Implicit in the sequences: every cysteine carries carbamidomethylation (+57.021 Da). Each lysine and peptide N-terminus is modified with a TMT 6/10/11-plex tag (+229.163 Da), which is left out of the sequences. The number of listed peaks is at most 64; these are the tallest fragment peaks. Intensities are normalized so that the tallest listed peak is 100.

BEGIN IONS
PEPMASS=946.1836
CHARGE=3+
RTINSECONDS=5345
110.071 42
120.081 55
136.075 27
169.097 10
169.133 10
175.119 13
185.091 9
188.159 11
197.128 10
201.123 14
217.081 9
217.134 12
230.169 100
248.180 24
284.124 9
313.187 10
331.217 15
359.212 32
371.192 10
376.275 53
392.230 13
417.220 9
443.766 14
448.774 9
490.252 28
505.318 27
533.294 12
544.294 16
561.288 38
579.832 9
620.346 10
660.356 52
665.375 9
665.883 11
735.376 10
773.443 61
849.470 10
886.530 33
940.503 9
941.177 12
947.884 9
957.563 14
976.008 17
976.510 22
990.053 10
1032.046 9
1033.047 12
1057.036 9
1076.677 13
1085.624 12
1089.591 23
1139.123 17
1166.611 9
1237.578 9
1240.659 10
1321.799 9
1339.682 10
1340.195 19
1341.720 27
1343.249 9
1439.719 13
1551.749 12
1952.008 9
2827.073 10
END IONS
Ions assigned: 376.275 = y1; 505.318 = y2; 620.346 = y3; 735.376 = y4; 1439.719 = y10; 976.008 = y15^2; 359.212 = b1; 490.252 = b2; 561.288 = b3; 660.356 = b4; 773.443 = b5; 886.530 = b6; 957.563 = b7; 1085.624 = b8; 1166.611 = b19^2; 331.217 = a1; 533.294 = a3; 313.187 = internal IAQ; 136.075 = imm Y; 230.169 = cleaved tag; 976.510 = y15^2 isotope
Best match: EMAVLIAQALQTINYGRDDEK (99%)
Chemical formula: C118[13C]8H208N30[15N]2O39S | Theoretical neutral mass: 2835.5206 Da | Explained intensity: 50% | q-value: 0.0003 | Protein: Inositol monophosphatase 2 (Impa2, Q91UZ5) | Species: Mus musculus | Observed mass: 2835.529 Da | Stretches of unproven order: A9-Q11, T12-R17

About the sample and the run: Sample: Mus musculus. Sample details: strain: C57BL/6N; sex: male and female mixed in TMT set. Cleavage enzyme: trypsin. For these measurements the instrument was Orbitrap Exploris 240 and fragmentation was done by HCD.